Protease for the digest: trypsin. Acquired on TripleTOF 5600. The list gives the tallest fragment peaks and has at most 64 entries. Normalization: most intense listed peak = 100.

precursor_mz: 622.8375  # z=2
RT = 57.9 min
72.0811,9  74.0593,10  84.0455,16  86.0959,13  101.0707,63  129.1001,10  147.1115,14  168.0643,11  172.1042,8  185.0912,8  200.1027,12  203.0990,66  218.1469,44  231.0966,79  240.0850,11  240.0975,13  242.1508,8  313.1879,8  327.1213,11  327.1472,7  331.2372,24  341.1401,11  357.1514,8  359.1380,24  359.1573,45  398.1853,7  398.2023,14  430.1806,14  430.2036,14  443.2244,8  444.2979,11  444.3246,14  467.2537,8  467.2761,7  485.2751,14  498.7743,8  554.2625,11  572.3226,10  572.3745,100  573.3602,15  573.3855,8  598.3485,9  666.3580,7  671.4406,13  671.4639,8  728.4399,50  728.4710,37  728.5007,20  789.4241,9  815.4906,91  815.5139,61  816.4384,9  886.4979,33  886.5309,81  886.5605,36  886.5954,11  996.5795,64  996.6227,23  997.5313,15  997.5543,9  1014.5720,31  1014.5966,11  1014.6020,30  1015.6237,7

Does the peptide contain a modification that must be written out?
No, there is none to report.

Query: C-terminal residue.
K = lysine.

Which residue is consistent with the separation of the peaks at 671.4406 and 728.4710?
The match is glycine (G): gap 57.0304, residue mass 57.0215.

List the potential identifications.
TEQASGVGALIAK
ID confidence: 0.99

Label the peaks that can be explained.
* 147.1115 = y1 +K
* 218.1469 = y2 +A
* 331.2372 = y3 +I
* 444.3246 = y4 +L
* 572.3745 = y6 +GA
* 671.4406 = y7 +V
* 728.4710 = y8 +G
* 815.4906 = y9 +S
* 886.5309 = y10 +A
* 1014.5966 = y11 +Q
* 572.3226 = y12 2+ +E
* 231.0966 = b2 +TE
* 359.1573 = b3 +Q
* 430.2036 = b4 +A
* 129.1001 = y1-H2O
* 996.5795 = y11-H2O
* 997.5543 = y11-NH3
* 341.1401 = b3-H2O
* 74.0593 = a1
* 203.0990 = a2
* 172.1042 = int QA-CO
* 200.1027 = int QA
* 242.1508 = int GAL
* 72.0811 = imm V
* 84.0455 = imm E-H2O
* 86.0959 = imm L/I
* 101.0707 = imm Q
* 573.3855 = y6 isotope

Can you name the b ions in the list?
b2, b3 and b4.

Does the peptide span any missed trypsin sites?
No, none.